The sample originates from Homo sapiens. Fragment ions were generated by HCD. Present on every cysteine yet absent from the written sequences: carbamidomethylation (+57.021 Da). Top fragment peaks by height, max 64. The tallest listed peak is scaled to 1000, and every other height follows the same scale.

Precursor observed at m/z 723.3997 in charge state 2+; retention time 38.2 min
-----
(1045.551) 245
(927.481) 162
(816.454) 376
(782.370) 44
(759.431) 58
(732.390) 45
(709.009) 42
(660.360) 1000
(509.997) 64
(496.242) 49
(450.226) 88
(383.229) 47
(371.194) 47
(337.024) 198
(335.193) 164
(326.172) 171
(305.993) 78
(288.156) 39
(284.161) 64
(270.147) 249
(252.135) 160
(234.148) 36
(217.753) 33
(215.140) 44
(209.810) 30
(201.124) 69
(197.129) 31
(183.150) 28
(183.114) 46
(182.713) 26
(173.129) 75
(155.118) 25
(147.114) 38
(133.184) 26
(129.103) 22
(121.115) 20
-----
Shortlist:
* LSSITQGVPLDTSK, high, 99%
Molecular formula: C62H108N16O23
Calculated mass: 1444.7773 Da
Mass error: +5.2 ppm
Explained intensity: 75%
Protein: CREB-regulated transcription coactivator 2 (CRTC2, Q53ET0)
Residues: 463-476
Organism: Homo sapiens
Order not shown by the fragments: L1-S2, T5-Q6, P9-L10
Ion assignments:
129.103 → y(1)-H2O
147.114 → y(1)
173.129 → a(2)
183.114 → b(2)-H2O
197.129 → internal VP
201.124 → b(2)
215.140 → internal IT
234.148 → y(2)
270.147 → b(3)-H2O
288.156 → b(3)
326.172 → internal PLD
335.193 → y(3)
383.229 → b(4)-H2O
450.226 → y(4)
660.360 → y(6)
759.431 → y(7)
816.454 → y(8)
927.481 → y(9)-NH3
1045.551 → y(10)